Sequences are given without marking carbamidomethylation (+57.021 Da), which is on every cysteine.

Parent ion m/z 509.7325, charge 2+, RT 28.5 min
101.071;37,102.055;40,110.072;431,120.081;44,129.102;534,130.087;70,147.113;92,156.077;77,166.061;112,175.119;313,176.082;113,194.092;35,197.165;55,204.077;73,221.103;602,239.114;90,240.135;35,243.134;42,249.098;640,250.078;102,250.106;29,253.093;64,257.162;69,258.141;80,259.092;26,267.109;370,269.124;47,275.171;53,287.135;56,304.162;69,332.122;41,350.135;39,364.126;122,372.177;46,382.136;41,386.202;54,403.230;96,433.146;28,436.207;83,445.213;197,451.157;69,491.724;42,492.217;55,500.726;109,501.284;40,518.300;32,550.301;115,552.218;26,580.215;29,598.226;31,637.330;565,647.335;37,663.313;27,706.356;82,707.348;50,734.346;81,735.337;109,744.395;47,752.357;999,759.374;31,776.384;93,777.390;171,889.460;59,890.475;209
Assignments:
175.119	y1 +R
304.162	y2 +E
403.230	y3 +V
550.301	y4 +F
637.330	y5 +S
752.357	y6 +N(+0.98)
445.213	y7²⁺ +H
267.109	b2 +EH
382.136	b3 +N(+0.98)
287.135	y2-NH3
386.202	y3-NH3
734.346	y6-H2O
735.337	y6-NH3
436.207	y7-H2O²⁺
249.098	b2-H2O
364.126	b3-H2O
451.157	b4-H2O
598.226	b5-H2O
102.055	a1
239.114	a2
500.726	precursor-H2O²⁺
253.093	internal HN(+0.98)
332.122	internal N(+0.98)SF-H2O
350.135	internal N(+0.98)SF
110.072	imm(H)
120.081	imm(F)
Candidate: EHN(+0.98)SFVER, secure
Molecular formula: C43H63N13O16
Monoisotopic mass: 1017.4516 Da
Error: -1.1 ppm
Share of listed intensity explained: 59%
Bonds covered: 7 of 7
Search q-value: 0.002
Protein: Protein-arginine deiminase type-4 (PADI4, Q9UM07)
Taxon: Homo sapiens
Measured neutral mass: 1017.450 Da
Order taken from the database: none

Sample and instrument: Enzymatic digestion was performed using trypsin. Acquisition details: instrument Q Exactive, fragmentation HCD.